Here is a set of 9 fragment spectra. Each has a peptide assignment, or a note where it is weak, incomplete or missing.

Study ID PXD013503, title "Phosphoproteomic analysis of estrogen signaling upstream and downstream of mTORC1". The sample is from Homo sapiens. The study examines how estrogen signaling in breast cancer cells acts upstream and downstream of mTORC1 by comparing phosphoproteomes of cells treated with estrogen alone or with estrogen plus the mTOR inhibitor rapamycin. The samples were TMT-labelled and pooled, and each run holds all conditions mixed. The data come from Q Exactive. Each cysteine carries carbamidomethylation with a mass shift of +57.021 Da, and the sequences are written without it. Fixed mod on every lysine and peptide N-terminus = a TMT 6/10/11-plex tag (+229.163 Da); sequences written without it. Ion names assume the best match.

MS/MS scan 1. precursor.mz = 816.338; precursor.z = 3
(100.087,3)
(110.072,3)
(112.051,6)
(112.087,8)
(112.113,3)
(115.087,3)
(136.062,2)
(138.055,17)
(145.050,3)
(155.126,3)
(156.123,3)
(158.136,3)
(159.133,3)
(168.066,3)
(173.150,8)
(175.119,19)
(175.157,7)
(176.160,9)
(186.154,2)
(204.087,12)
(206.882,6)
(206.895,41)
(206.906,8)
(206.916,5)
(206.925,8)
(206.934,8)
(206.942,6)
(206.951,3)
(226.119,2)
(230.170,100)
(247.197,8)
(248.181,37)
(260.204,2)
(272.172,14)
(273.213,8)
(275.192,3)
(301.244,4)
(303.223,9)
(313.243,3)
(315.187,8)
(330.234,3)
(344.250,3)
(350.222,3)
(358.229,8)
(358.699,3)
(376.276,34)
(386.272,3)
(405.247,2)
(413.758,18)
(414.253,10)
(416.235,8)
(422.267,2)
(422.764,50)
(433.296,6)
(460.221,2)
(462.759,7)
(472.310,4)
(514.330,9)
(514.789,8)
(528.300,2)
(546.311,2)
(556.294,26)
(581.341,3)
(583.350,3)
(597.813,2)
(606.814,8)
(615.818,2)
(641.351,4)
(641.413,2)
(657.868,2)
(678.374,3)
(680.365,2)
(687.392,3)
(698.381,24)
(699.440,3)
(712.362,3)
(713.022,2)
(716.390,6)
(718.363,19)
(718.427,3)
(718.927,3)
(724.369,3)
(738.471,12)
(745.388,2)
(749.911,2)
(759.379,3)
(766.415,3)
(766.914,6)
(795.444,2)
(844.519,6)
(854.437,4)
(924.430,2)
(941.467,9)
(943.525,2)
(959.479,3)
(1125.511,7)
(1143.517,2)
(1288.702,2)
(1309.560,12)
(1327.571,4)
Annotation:
376.276: y1 +K
844.519: y5
422.764: y5^2
358.229: b1 +Q
514.330: b2 +R
699.440: y4-17
350.222: y4-17^2
413.758: y5-18^2
414.253: y5-17^2
514.789: y7-98^2
583.350: b3-98
698.381: b4-98
941.467: b6-98
330.234: a1
112.087: imm R-17
230.170: tag ion
Candidates: {"QRS[Phospho]DQDS[Phospho]DS[Phospho]DQPSRK": 0.70, "QRSDQDS[Phospho]DS[Phospho]DQPS[Phospho]RK": 0.25}
The site of the modification is ambiguous.

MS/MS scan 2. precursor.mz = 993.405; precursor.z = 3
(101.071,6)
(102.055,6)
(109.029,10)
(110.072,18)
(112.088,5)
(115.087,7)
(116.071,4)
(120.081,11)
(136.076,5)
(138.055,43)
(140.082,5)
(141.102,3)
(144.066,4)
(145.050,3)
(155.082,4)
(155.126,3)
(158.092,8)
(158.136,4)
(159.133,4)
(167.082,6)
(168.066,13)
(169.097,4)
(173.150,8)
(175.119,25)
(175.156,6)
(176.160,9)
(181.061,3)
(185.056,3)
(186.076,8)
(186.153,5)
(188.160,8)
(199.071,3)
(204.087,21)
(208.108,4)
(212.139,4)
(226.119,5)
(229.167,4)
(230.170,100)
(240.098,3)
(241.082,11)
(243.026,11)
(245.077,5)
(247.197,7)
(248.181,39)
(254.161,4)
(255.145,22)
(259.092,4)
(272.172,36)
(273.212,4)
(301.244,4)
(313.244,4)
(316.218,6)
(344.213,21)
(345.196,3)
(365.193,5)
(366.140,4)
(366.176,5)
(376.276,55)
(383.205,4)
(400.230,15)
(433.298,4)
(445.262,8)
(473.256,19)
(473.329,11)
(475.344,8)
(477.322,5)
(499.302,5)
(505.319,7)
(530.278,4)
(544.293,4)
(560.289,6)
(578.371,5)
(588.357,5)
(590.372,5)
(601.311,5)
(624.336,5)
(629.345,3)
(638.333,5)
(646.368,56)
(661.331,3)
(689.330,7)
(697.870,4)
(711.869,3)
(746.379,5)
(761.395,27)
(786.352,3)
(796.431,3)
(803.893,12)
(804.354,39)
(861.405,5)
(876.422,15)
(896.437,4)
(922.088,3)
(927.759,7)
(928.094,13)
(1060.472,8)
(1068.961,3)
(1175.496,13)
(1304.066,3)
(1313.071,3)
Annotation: none
Candidates: no peptide assigned

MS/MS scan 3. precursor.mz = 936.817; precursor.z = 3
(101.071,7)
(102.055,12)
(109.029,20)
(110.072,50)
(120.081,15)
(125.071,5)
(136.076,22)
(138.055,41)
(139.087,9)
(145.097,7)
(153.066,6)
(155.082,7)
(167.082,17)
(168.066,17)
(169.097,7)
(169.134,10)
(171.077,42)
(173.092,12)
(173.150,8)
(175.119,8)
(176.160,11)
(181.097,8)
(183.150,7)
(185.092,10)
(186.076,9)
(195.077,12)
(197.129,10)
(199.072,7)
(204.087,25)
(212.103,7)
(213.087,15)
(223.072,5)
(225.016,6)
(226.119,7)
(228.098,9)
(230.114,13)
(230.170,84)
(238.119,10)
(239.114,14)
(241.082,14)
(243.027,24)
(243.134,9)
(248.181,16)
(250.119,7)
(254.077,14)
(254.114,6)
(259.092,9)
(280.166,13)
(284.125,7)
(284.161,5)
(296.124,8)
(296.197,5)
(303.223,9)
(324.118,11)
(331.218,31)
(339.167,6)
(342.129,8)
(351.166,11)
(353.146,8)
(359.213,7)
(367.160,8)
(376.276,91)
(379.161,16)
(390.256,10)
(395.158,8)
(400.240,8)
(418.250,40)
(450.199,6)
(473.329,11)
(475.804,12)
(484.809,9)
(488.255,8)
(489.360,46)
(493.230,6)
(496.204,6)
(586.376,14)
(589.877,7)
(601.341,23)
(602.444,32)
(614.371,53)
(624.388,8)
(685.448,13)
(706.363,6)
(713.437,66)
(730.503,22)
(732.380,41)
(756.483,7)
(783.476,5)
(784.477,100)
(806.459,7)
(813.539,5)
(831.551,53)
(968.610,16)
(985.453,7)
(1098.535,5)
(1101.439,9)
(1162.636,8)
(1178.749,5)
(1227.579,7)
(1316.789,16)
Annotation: none
Candidates: unidentified

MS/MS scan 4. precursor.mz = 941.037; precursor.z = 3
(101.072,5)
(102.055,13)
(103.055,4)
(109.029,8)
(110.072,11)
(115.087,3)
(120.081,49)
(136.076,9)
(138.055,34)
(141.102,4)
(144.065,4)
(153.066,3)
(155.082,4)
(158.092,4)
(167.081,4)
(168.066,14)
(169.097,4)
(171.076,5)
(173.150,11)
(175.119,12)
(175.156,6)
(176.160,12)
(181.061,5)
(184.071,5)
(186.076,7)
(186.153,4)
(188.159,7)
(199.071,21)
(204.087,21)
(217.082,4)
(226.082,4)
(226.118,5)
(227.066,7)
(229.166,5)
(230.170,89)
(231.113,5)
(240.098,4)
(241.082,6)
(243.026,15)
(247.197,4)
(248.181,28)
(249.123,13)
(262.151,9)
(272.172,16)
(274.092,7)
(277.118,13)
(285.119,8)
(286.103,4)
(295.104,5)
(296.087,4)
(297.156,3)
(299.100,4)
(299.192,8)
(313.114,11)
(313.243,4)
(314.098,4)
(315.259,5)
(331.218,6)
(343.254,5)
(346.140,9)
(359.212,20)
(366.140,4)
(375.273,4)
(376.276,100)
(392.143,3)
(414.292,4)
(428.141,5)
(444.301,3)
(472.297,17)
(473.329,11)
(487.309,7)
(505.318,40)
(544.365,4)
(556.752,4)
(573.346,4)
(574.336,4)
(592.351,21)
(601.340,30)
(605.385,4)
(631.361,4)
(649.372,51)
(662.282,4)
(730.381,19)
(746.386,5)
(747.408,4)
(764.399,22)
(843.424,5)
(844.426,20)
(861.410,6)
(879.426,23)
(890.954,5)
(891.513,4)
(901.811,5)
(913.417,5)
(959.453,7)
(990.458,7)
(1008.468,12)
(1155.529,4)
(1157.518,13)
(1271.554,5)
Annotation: none
Candidates: unknown

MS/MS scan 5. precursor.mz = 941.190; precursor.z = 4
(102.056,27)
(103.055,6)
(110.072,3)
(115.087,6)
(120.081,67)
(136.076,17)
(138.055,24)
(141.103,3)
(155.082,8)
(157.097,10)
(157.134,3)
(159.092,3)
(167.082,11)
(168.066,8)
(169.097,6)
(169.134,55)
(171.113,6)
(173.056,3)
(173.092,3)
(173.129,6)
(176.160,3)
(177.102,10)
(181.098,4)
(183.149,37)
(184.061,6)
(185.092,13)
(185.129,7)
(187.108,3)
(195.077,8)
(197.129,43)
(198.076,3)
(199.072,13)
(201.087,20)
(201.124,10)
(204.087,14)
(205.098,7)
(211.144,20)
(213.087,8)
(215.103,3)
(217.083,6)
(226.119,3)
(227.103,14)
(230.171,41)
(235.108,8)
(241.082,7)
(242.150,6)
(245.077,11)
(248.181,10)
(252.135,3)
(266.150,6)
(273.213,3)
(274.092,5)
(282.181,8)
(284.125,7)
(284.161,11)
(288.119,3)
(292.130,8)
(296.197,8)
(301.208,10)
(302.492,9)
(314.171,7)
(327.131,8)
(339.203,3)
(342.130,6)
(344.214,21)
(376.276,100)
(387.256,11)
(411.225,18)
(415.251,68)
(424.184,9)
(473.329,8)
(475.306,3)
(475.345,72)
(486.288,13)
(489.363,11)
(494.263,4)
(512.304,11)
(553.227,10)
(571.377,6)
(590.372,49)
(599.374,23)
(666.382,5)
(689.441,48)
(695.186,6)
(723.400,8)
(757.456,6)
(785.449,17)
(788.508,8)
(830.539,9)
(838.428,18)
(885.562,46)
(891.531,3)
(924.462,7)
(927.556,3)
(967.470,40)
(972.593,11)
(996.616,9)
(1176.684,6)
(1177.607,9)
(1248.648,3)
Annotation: none
Candidates: unidentified

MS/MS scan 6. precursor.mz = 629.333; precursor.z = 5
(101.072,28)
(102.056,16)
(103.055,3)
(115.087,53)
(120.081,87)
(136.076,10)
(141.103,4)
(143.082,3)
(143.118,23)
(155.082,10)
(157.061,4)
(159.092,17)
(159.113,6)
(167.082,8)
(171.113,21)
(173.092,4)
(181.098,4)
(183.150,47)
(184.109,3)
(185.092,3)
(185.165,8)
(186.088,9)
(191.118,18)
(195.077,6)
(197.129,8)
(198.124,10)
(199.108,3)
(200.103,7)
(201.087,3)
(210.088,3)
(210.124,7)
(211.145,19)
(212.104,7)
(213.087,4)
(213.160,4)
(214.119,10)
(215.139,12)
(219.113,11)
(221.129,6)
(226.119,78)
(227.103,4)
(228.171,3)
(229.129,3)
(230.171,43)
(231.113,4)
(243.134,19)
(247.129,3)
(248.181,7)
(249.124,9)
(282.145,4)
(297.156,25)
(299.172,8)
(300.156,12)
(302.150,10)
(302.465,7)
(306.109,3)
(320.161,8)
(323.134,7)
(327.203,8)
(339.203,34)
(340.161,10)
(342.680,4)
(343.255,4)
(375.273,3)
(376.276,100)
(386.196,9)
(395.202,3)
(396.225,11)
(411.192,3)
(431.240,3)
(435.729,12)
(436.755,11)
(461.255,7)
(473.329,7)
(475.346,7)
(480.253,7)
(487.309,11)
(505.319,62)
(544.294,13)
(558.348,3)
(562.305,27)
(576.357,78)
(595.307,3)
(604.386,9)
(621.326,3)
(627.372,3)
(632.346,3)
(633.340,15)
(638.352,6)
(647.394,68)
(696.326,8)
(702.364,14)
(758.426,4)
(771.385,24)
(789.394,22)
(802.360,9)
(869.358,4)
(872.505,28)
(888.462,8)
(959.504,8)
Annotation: none
Candidates: not identified

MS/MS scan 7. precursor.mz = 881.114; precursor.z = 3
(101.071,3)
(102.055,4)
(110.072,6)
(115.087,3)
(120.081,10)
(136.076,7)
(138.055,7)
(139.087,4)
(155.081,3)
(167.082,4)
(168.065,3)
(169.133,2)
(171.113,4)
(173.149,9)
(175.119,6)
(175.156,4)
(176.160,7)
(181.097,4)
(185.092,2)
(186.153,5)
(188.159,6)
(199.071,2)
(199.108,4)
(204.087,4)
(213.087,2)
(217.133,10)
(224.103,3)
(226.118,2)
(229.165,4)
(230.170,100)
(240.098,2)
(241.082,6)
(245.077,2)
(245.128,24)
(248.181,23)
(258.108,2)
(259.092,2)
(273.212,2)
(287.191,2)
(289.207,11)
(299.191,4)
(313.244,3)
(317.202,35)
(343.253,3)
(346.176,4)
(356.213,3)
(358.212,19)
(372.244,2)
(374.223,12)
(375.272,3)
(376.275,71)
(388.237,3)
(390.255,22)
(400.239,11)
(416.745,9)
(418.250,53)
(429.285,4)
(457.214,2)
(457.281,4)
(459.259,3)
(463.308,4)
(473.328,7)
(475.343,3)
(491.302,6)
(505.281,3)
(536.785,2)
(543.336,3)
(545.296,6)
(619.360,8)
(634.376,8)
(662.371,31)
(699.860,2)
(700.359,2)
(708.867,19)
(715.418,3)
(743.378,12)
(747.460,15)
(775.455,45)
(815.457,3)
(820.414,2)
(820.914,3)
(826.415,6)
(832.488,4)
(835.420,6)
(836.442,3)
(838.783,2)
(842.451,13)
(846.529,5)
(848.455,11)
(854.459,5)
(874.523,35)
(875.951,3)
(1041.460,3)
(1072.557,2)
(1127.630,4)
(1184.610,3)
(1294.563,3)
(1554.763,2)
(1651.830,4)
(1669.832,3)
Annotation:
376.275: y1 +K
491.302: y2 +D
619.360: y3 +Q
388.237: y4^2 +R
832.488: y5 +G
416.745: y5^2
545.296: y7^2 +QE
708.867: y10^2 +PTE
317.202: b1 +S
418.250: b2 +T
662.371: b4 +PF
775.455: b5 +I
874.523: b6 +V
815.457: y5-17
1072.557: y7-17
536.785: y7-17^2
699.860: y10-18^2
700.359: y10-17^2
743.378: y11-98^2
1669.832: y13-98
835.420: y13-98^2
400.239: b2-18
1127.630: b9-98
289.207: a1
390.255: a2
634.376: a4
747.460: a5
846.529: a6
848.455: p-98^3
167.082: PS-18 internal
171.113: TP-28 internal
181.097: TP-18 internal
185.092: PS internal
199.108: TP internal
217.133: PF-28 internal
240.098: EQ-18 internal
245.128: PF internal
258.108: EQ internal
346.176: TPF internal
358.212: PFI internal
457.214: GRQD internal
457.281: PFIV internal
459.259: TPFI internal
101.071: imm Q
102.055: imm E
120.081: imm F
230.170: tag ion
Candidates: {"STPFIVPSS[Phospho]PTEQEGRQDK": 0.95}

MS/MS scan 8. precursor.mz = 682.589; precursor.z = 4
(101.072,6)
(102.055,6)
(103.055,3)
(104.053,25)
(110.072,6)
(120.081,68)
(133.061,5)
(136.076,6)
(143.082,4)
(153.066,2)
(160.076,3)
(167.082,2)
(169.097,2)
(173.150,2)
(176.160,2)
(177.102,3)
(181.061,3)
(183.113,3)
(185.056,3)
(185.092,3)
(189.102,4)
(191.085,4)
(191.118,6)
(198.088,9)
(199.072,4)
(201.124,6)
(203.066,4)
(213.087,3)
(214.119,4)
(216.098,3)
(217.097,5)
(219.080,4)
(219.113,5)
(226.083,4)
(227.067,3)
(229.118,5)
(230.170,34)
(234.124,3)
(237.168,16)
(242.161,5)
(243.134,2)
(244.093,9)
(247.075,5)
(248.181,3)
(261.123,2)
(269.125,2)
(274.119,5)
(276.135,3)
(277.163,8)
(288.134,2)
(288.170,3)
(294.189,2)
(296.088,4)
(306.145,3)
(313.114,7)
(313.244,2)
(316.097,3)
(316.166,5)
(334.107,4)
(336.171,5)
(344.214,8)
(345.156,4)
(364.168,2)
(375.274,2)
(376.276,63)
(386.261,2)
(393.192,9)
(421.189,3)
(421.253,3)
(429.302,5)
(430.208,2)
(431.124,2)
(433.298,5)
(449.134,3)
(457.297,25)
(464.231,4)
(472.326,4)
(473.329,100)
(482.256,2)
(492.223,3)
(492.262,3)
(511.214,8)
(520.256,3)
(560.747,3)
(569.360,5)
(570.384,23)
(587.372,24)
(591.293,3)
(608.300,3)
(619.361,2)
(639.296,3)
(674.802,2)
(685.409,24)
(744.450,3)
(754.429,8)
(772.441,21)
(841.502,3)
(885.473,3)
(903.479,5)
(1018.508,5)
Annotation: none
Candidates: unknown

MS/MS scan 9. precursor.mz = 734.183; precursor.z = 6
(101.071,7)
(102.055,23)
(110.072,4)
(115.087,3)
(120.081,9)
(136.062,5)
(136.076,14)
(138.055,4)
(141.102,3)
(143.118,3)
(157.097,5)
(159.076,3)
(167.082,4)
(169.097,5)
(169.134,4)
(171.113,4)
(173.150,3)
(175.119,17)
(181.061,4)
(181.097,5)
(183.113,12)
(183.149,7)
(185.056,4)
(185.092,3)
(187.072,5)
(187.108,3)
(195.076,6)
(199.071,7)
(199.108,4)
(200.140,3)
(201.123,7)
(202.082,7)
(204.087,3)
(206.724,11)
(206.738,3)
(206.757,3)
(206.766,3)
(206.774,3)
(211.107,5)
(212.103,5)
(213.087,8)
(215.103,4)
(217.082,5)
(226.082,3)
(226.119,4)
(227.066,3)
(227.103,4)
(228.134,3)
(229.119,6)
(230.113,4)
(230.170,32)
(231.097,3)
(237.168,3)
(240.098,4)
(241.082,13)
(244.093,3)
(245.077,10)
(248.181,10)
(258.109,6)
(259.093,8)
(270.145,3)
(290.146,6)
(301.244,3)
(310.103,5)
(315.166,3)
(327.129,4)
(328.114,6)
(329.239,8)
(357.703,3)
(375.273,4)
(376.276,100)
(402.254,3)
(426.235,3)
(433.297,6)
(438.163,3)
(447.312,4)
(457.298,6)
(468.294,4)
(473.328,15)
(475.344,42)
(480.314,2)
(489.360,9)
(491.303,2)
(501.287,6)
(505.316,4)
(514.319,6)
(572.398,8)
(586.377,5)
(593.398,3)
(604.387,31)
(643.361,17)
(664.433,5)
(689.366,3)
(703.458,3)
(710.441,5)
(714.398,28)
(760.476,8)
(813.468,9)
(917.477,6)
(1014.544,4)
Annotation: none
Candidates: unassigned